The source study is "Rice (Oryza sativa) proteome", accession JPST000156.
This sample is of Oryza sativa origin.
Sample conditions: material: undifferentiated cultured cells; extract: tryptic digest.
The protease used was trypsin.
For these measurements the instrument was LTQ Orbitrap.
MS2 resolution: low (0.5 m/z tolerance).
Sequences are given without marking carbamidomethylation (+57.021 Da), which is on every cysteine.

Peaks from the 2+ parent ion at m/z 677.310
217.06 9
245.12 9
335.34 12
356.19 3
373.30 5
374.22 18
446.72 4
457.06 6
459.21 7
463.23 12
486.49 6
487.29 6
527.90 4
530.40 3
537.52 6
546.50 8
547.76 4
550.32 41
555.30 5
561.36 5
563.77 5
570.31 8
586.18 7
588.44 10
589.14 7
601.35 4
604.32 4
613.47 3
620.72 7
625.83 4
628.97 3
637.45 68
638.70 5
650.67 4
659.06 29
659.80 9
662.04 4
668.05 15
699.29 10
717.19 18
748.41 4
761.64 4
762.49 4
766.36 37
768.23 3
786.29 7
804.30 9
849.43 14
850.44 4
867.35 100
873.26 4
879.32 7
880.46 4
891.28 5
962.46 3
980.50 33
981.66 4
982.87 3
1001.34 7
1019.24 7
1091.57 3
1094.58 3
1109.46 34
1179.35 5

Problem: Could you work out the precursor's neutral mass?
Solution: M = (m/z − 1.00728) × 2 = 1352.605 Da.

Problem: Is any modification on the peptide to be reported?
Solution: No modifications to list.

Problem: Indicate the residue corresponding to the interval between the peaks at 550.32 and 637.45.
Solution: Subtraction gives 87.13, which matches the residue mass of serine (S) (87.03).

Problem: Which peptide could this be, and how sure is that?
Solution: LMEITESSQCR
Confidence in the match: 99%
Competing matches: -

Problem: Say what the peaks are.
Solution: y2 = 335.34, y3 = 463.23, y4 = 550.32, y5 = 637.45, y6 = 766.36, y7 = 867.35, y8 = 980.50, y9 = 1109.46, y9++ = 555.30, b2 = 245.12, b3 = 374.22, b5 = 588.44, b6 = 717.19, b7 = 804.30, y6-H2O = 748.41, y7-H2O = 849.43, y8-H2O = 962.46, y9-H2O = 1091.57, b3-H2O = 356.19, b5-H2O = 570.31, b6-H2O = 699.29, b7-H2O = 786.29, a2 = 217.06, a4 = 459.21, precursor-H2O++ = 668.05, y8 isotope = 981.66

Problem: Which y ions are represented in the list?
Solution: y2, y3, y4, y5, y6, y7, y8 and y9.

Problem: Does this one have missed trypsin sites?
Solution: No missed sites.

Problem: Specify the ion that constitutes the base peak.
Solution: It is y7 at m/z 867.35: the last 7 residues (TESSQCR), charge 1+.

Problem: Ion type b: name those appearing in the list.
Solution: b2, b3, b5, b6 and b7.